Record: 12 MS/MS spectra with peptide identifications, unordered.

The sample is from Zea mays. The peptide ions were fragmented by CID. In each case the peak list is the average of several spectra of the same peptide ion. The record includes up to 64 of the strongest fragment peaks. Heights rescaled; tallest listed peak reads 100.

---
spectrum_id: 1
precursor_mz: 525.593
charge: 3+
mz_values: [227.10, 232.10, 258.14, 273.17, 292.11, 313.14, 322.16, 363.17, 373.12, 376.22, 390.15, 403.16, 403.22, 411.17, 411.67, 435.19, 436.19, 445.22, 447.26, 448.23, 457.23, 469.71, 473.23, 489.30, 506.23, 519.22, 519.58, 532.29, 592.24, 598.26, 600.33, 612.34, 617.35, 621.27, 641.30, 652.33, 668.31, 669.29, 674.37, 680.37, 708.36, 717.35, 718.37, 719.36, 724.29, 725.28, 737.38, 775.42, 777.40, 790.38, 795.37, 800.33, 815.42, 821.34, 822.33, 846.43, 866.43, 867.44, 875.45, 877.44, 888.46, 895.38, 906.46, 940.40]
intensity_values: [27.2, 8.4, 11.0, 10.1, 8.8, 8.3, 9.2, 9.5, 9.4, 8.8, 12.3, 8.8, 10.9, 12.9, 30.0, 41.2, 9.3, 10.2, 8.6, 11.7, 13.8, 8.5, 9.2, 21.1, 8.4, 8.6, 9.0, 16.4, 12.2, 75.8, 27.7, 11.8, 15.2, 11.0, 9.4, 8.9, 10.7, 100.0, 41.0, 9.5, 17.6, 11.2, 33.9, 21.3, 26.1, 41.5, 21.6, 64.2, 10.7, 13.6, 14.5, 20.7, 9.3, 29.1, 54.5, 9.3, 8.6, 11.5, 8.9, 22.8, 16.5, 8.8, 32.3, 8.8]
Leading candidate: HAPEYAMTGQLTQK
Posterior probability: 99%
Chemical formula: C68H107N19O22S
Order taken from the database: A2-E4, T12-K14
Matched peaks: 227.10 -> int. PE, 258.14 -> y_2-NH3, 376.22 -> y_3, 435.19 -> b_4, 445.22 -> y_8-NH3²⁺, 489.30 -> y_4, 519.58 -> prec-H2O³⁺, 592.24 -> int. PEYAM, 598.26 -> b_5, 600.33 -> y_5-NH3, 617.35 -> y_5, 641.30 -> a_6, 669.29 -> b_6, 674.37 -> y_6, 719.36 -> y_13²⁺, 775.42 -> y_7, 800.33 -> b_7, 888.46 -> y_8-H2O, 906.46 -> y_8, 940.40 -> b_9-H2O

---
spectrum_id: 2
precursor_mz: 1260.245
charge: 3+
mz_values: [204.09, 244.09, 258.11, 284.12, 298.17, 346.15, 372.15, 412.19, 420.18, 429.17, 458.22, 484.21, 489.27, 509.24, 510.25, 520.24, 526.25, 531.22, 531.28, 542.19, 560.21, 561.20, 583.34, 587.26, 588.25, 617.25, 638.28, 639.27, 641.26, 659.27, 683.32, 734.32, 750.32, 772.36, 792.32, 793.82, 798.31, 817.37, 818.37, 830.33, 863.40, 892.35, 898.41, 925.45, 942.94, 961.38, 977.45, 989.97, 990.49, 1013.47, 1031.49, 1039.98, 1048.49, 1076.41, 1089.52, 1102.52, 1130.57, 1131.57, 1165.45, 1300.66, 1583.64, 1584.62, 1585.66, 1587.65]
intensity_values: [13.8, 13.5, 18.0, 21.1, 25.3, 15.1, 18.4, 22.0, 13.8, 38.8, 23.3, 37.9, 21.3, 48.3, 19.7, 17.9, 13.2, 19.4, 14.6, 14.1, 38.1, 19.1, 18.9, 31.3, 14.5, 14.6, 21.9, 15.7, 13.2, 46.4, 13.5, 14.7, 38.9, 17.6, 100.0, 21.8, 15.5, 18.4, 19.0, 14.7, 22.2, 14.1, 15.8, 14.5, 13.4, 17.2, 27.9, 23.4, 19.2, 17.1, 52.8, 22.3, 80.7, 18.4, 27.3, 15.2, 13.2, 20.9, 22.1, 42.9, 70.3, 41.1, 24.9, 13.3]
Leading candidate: ISQEEYLNAPGETYSVTLTVPGTYGFYC(cam)EPHQGA
Posterior probability: 90%
Chemical formula: C169H244N40O57S
Order taken from the database: I1-E4, P10-V20, P21-Y24, G25-F26, H31-A34
Matched peaks: 258.11 -> y_3-NH3, 284.12 -> int. PGE, 298.17 -> int. TVP, 412.19 -> y_4, 458.22 -> b_4, 509.24 -> y_5, 520.24 -> int. EYLN, 531.22 -> int. YGFY, 587.26 -> b_5, 588.25 -> b_5 13C, 638.28 -> y_6, 639.27 -> y_6 13C, 750.32 -> b_6, 792.32 -> y_14²⁺, 798.31 -> y_7, 863.40 -> b_7, 961.38 -> y_8, 977.45 -> b_8, 1039.98 -> y_19-H2O²⁺, 1048.49 -> b_9, 1165.45 -> y_10, 1583.64 -> y_14, 1584.62 -> y_14 13C

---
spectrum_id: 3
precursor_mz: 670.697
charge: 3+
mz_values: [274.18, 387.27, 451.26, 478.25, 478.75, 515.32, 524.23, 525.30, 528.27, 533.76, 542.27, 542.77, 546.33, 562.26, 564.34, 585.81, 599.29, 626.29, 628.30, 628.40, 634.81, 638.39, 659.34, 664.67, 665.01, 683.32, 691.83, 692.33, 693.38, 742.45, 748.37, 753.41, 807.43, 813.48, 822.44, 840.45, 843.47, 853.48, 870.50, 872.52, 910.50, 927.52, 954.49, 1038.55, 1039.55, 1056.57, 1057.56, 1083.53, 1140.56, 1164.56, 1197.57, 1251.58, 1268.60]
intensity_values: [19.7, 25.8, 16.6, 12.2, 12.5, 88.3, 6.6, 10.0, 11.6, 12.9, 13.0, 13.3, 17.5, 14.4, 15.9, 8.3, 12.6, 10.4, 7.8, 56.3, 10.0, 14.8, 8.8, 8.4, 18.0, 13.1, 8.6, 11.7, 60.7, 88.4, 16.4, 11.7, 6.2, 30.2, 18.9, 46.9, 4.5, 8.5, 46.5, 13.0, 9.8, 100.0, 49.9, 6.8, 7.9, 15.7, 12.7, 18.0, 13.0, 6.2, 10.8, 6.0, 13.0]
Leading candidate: IVHTIEFNEGGANIQIVR
Posterior probability: 99%
Chemical formula: C89H144N26O27
Order taken from the database: I1-T4, V17-R18
Matched peaks: 274.18 -> y_2, 387.27 -> y_3, 451.26 -> b_4, 515.32 -> y_4, 533.76 -> b_9-NH3²⁺, 542.27 -> b_9²⁺, 542.77 -> b_9²⁺ 13C, 546.33 -> b_5-H2O, 562.26 -> b_10-NH3²⁺, 564.34 -> b_5, 585.81 -> y_11²⁺, 599.29 -> b_11²⁺, 626.29 -> b_12-NH3²⁺, 628.40 -> y_5, 634.81 -> b_12²⁺, 659.34 -> y_12²⁺, 665.01 -> prec-NH3³⁺, 683.32 -> b_13-NH3²⁺, 691.83 -> b_13²⁺, 692.33 -> b_13²⁺ 13C, 693.38 -> b_6, 742.45 -> y_6, 748.37 -> b_14²⁺, 813.48 -> y_7, 822.44 -> b_7-H2O, 840.45 -> b_7, 853.48 -> y_8-NH3, 870.50 -> y_8, 910.50 -> y_9-NH3, 927.52 -> y_9, 954.49 -> b_8, 1038.55 -> y_10-H2O, 1039.55 -> y_10-NH3, 1056.57 -> y_10, 1083.53 -> b_9, 1140.56 -> b_10, 1197.57 -> b_11, 1251.58 -> b_12-NH3, 1268.60 -> b_12

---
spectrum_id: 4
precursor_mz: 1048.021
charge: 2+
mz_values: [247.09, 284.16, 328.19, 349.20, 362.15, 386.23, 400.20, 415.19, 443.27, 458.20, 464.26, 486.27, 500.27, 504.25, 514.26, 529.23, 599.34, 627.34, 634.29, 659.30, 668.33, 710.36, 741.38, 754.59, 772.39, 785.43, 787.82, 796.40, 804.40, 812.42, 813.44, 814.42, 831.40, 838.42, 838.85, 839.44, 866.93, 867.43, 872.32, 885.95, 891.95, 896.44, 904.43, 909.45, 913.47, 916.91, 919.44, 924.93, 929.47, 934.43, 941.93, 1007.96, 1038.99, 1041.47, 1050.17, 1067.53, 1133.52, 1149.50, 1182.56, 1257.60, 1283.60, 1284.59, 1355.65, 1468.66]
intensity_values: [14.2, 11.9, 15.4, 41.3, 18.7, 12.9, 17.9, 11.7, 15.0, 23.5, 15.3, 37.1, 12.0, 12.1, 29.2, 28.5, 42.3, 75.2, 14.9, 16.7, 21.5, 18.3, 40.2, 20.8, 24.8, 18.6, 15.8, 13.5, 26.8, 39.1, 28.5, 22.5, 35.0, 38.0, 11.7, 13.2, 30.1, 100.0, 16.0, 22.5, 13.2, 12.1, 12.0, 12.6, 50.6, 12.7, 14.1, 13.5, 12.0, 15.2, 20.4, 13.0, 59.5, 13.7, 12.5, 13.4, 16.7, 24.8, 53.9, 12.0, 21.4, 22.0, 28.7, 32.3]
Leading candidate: IVDWINATN(deam)GTAGAFDVTTK
Posterior probability: 99%
Chemical formula: C93H143N23O32
Order taken from the database: I1-V2, G10-T11, G13-A14, F15-V17, T18-K20
Matched peaks: 328.19 -> b_3, 349.20 -> y_3, 415.19 -> int. DWI, 486.27 -> a_4, 514.26 -> b_4, 529.23 -> int. DWIN, 599.34 -> a_5, 627.34 -> b_5, 710.36 -> y_6, 741.38 -> b_6, 812.42 -> b_7, 838.42 -> y_8, 896.44 -> b_8-NH3, 909.45 -> y_9, 913.47 -> b_8, 941.93 -> y_18²⁺, 1038.99 -> prec-H2O²⁺, 1067.53 -> y_11, 1182.56 -> y_12, 1257.60 -> b_12, 1283.60 -> y_13, 1284.59 -> y_13 13C, 1468.66 -> y_15

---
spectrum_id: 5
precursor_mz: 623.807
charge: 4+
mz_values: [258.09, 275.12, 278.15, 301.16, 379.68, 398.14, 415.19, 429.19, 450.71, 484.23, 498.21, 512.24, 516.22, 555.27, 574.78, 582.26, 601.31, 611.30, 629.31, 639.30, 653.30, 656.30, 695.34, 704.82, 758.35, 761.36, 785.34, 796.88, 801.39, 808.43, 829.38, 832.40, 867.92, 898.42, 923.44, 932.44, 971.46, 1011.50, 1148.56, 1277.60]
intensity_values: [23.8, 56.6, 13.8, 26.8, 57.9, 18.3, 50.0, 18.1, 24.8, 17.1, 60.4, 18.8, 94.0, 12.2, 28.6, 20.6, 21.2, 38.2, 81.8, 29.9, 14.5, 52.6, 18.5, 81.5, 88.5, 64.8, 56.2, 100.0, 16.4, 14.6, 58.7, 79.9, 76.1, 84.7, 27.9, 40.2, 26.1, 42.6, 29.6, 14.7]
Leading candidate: HHPGSIEAAAIMEHILEGSSFMK
Posterior probability: 99%
Chemical formula: C109H170N30O33S2
Order taken from the database: P3-G4, G18-S19, S20-F21, M22-K23
Matched peaks: 275.12 -> b_2, 278.15 -> y_2, 379.68 -> b_7²⁺, 398.14 -> int. MEH, 415.19 -> b_8²⁺, 429.19 -> b_4, 450.71 -> b_9²⁺, 484.23 -> int. PGSIE, 498.21 -> b_5-H2O, 512.24 -> y_4, 516.22 -> b_5, 555.27 -> y_15³⁺, 574.78 -> y_10²⁺, 601.31 -> a_6, 611.30 -> b_6-H2O, 629.31 -> b_6, 639.30 -> y_11²⁺, 656.30 -> y_6, 704.82 -> y_12²⁺, 758.35 -> b_7, 761.36 -> y_13²⁺, 785.34 -> y_7, 796.88 -> y_14²⁺, 801.39 -> a_8, 829.38 -> b_8, 832.40 -> y_15²⁺, 867.92 -> y_16²⁺, 898.42 -> y_8, 923.44 -> y_17-H2O²⁺, 932.44 -> y_17²⁺, 971.46 -> b_10, 1011.50 -> y_9, 1148.56 -> y_10, 1277.60 -> y_11

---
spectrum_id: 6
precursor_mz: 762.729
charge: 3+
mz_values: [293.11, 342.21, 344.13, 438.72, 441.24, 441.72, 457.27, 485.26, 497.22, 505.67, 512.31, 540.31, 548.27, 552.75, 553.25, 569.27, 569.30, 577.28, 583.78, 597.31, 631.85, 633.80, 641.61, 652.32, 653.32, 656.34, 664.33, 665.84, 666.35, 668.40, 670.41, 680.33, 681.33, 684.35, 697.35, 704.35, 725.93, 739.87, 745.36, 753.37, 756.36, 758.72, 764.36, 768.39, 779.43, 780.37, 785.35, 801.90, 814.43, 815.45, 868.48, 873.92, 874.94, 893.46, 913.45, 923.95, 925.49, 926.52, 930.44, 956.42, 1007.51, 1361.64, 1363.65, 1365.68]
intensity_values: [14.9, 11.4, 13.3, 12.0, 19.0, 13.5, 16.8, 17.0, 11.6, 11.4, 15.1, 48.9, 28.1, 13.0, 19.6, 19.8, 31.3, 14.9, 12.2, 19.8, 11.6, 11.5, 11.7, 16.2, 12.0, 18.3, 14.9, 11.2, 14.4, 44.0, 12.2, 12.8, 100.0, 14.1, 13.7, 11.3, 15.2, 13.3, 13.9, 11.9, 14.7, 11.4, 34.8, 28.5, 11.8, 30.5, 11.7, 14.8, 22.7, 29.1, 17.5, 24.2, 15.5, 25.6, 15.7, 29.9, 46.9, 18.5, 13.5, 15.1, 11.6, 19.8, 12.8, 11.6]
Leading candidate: GVAAAAVGSLQPGAENLQVQDYK
Posterior probability: 90%
Chemical formula: C99H160N28O34
Order taken from the database: G1-A6, G8-S9, P12-E15, Q20-K23
Matched peaks: 438.72 -> y_7-NH3²⁺, 441.24 -> b_6, 512.31 -> a_7, 540.31 -> b_7, 553.25 -> y_4, 652.32 -> y_5, 653.32 -> y_5 13C, 666.35 -> b_9-H2O, 681.33 -> y_12²⁺, 684.35 -> b_9, 745.36 -> y_13²⁺, 779.43 -> b_10-H2O, 780.37 -> y_6, 801.90 -> y_14²⁺, 873.92 -> y_16²⁺, 893.46 -> y_7, 925.49 -> b_11, 1007.51 -> y_8, 1361.64 -> y_12

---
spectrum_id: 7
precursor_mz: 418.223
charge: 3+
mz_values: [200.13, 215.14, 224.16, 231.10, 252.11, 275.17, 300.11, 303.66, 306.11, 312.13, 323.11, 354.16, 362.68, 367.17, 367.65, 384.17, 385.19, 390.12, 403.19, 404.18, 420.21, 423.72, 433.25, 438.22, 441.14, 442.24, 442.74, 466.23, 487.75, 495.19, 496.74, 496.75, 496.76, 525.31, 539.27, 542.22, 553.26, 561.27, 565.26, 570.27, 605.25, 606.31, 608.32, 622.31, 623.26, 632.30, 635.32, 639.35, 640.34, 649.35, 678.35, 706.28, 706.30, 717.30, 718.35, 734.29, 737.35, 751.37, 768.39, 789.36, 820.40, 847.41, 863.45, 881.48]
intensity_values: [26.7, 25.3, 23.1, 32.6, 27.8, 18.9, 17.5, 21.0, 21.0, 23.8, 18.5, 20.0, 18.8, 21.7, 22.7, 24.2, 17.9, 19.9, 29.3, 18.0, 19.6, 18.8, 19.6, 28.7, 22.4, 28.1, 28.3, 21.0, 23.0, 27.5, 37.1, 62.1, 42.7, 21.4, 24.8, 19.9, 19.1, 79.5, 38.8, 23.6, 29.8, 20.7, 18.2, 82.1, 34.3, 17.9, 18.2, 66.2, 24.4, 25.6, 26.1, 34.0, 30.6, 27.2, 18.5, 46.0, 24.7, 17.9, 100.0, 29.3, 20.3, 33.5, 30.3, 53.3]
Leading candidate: IEELENHIAGK
Posterior probability: 99%
Chemical formula: C54H89N15O19
Order taken from the database: H7-I8, A9-K11
Matched peaks: 215.14 -> a_2, 275.17 -> y_3, 354.16 -> b_3-H2O, 496.76 -> y_9-H2O²⁺, 525.31 -> y_5, 561.27 -> y_10-H2O²⁺, 570.27 -> y_10²⁺, 622.31 -> y_6-NH3, 639.35 -> y_6, 640.34 -> y_6 13C, 751.37 -> y_7-NH3, 768.39 -> y_7, 847.41 -> b_7-H2O, 863.45 -> y_8-H2O, 881.48 -> y_8

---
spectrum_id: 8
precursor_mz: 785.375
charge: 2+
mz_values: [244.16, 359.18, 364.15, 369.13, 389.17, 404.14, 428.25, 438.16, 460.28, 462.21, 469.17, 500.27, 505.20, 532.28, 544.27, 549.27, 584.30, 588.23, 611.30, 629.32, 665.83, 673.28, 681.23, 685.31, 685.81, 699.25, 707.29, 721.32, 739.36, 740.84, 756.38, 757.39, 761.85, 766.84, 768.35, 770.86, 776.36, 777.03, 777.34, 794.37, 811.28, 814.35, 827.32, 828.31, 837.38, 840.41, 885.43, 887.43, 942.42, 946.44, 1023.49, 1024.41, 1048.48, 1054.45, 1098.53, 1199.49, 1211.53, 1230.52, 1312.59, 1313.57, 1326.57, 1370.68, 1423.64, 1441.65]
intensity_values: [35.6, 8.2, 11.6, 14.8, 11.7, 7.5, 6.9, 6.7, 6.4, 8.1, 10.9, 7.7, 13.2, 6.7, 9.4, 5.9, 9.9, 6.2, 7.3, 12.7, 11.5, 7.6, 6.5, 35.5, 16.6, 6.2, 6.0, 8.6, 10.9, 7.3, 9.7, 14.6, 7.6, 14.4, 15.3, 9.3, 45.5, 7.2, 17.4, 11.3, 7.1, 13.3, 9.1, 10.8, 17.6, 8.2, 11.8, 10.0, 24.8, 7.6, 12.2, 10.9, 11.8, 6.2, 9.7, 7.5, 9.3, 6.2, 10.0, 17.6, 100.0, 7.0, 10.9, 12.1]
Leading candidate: KELEQQEYYDPK
Posterior probability: 99%
Chemical formula: C70H104N16O25
Order taken from the database: none
Matched peaks: 244.16 -> y_2, 359.18 -> y_3, 500.27 -> b_4, 611.30 -> b_5-NH3, 685.31 -> y_5, 721.32 -> y_11²⁺, 739.36 -> b_6-NH3, 756.38 -> b_6, 776.36 -> prec-H2O²⁺, 814.35 -> y_6, 885.43 -> b_7, 942.42 -> y_7, 1048.48 -> b_8, 1199.49 -> y_9, 1211.53 -> b_9, 1312.59 -> y_10, 1326.57 -> b_10, 1423.64 -> b_11, 1441.65 -> y_11

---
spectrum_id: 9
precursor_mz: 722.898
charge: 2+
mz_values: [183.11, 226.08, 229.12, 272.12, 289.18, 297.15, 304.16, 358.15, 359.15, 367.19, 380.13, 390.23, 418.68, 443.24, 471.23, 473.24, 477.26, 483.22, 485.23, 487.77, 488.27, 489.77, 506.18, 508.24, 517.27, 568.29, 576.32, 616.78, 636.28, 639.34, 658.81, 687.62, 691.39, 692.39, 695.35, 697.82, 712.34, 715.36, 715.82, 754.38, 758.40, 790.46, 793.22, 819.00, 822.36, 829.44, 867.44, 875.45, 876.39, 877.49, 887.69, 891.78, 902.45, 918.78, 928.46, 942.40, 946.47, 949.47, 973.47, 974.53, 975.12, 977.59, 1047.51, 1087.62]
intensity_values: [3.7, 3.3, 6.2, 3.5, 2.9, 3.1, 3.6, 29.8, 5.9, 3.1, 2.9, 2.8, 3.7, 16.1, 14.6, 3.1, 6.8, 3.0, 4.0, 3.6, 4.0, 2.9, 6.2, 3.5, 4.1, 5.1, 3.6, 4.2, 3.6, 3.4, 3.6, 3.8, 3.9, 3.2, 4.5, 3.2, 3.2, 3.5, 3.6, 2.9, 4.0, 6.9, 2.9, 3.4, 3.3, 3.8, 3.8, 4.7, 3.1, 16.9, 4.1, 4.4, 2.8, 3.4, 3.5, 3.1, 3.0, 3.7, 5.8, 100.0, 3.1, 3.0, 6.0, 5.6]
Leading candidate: LDEIPSVTLSTAAK
Posterior probability: 99%
Chemical formula: C63H109N15O23
Order taken from the database: L1-D2, T8-L9, A12-K14
Matched peaks: 229.12 -> b_2, 289.18 -> y_3, 358.15 -> b_3, 359.15 -> b_3 13C, 390.23 -> y_4, 443.24 -> a_4, 471.23 -> b_4, 477.26 -> y_5, 487.77 -> y_10²⁺, 488.27 -> y_10²⁺ 13C, 568.29 -> b_5, 691.39 -> y_7, 692.39 -> y_7 13C, 754.38 -> b_7, 790.46 -> y_8, 877.49 -> y_9, 974.53 -> y_10, 1087.62 -> y_11

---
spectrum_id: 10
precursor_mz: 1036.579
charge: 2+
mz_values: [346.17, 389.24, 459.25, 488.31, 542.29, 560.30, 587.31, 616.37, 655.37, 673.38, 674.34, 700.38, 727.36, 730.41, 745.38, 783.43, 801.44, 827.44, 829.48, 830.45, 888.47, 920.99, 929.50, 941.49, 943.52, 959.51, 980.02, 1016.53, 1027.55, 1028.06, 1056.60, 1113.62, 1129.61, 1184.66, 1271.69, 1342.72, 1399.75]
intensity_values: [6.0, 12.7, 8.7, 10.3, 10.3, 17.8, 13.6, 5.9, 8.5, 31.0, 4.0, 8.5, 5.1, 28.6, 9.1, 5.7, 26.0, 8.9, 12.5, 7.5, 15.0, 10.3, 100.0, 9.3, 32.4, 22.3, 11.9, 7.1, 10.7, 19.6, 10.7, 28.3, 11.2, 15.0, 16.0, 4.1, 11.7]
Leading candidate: ITPTFLQSAGLNVNQVLTR
Posterior probability: 99%
Chemical formula: C92H154N26O28
Order taken from the database: P3-T4, L17-R19
Matched peaks: 346.17 -> int. PTF, 389.24 -> y_3, 459.25 -> int. PTFL, 488.31 -> y_4, 542.29 -> b_5-H2O, 560.30 -> b_5, 587.31 -> int. PTFLQ, 616.37 -> y_5, 655.37 -> b_6-H2O, 673.38 -> b_6, 674.34 -> int. PTFLQS, 700.38 -> y_13²⁺, 730.41 -> y_6, 783.43 -> b_7-H2O, 801.44 -> b_7, 829.48 -> y_7, 830.45 -> y_15²⁺, 888.47 -> b_8, 920.99 -> y_17-NH3²⁺, 929.50 -> y_17²⁺, 941.49 -> b_9-H2O, 943.52 -> y_8, 959.51 -> b_9, 980.02 -> y_18²⁺, 1016.53 -> b_10, 1027.55 -> prec-H2O²⁺, 1028.06 -> prec-NH3²⁺, 1056.60 -> y_9, 1113.62 -> y_10, 1129.61 -> b_11, 1184.66 -> y_11, 1271.69 -> y_12, 1342.72 -> b_13, 1399.75 -> y_13

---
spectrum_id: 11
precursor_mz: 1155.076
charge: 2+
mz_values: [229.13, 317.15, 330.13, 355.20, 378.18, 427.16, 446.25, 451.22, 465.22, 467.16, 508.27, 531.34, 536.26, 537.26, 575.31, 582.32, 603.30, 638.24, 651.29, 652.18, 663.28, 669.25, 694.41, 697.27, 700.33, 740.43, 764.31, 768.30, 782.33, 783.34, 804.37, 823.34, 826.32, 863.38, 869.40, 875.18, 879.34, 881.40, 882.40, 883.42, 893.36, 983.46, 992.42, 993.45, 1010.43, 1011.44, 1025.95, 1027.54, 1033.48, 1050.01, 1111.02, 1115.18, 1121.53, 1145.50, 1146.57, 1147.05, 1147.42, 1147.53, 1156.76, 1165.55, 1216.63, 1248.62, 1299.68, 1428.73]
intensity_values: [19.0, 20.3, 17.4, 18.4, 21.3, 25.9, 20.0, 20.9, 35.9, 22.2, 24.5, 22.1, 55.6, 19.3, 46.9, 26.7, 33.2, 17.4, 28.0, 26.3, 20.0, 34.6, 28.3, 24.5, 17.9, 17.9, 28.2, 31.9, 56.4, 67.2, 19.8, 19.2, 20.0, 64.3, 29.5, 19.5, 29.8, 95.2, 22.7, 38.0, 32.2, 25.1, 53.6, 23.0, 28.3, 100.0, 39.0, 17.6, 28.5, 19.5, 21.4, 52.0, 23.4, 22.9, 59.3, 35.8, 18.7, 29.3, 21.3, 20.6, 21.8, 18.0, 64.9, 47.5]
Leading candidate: IASTYDMVEPMTYLYVSVVK
Posterior probability: 90%
Chemical formula: C106H165N21O32S2
Order taken from the database: I1-Y5, P10-L14, V16-K20
Matched peaks: 355.20 -> b_4-H2O, 508.27 -> a_5, 531.34 -> y_5, 536.26 -> b_5, 537.26 -> b_5 13C, 651.29 -> b_6, 694.41 -> y_6, 764.31 -> b_7-H2O, 782.33 -> b_7, 863.38 -> b_8-H2O, 881.40 -> b_8, 882.40 -> b_8 13C, 992.42 -> b_9-H2O, 1010.43 -> b_9, 1146.57 -> prec-NH3²⁺, 1147.05 -> prec-NH3²⁺ 13C, 1299.68 -> y_11, 1428.73 -> y_12

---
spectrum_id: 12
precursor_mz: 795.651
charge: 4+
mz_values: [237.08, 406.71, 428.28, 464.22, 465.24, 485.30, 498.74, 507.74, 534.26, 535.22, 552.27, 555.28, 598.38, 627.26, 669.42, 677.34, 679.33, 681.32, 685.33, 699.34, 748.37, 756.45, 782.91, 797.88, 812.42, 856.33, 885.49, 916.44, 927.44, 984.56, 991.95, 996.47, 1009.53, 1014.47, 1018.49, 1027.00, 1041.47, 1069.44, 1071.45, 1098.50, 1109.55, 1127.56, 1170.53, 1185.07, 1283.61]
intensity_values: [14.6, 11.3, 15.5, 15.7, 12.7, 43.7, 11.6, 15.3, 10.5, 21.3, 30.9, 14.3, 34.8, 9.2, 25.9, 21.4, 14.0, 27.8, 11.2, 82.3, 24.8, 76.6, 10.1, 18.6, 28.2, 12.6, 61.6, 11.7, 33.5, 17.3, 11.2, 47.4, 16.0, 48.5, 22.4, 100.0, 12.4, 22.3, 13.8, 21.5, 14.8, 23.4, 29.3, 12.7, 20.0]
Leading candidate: HVVESFLDSLPNMFHDNVNVESALGPALK
Posterior probability: 99%
Chemical formula: C142H219N37O44S
Order taken from the database: H1-E4, P11-N17, P26-K29
Matched peaks: 406.71 -> b_7²⁺, 428.28 -> y_4, 464.22 -> b_8²⁺, 465.24 -> b_4, 485.30 -> y_5, 498.74 -> b_9-H2O²⁺, 507.74 -> b_9²⁺, 534.26 -> b_5-H2O, 552.27 -> b_5, 555.28 -> b_10-H2O²⁺, 598.38 -> y_6, 627.26 -> int. PNMFH, 669.42 -> y_7, 681.32 -> b_6-H2O, 699.34 -> b_6, 756.45 -> y_8, 812.42 -> b_7, 885.49 -> y_9, 927.44 -> b_8, 984.56 -> y_10, 991.95 -> b_17²⁺, 996.47 -> b_9-H2O, 1014.47 -> b_9, 1018.49 -> y_19-NH3²⁺, 1027.00 -> y_19²⁺, 1041.47 -> b_18²⁺, 1098.50 -> b_19²⁺, 1109.55 -> b_10-H2O, 1127.56 -> b_10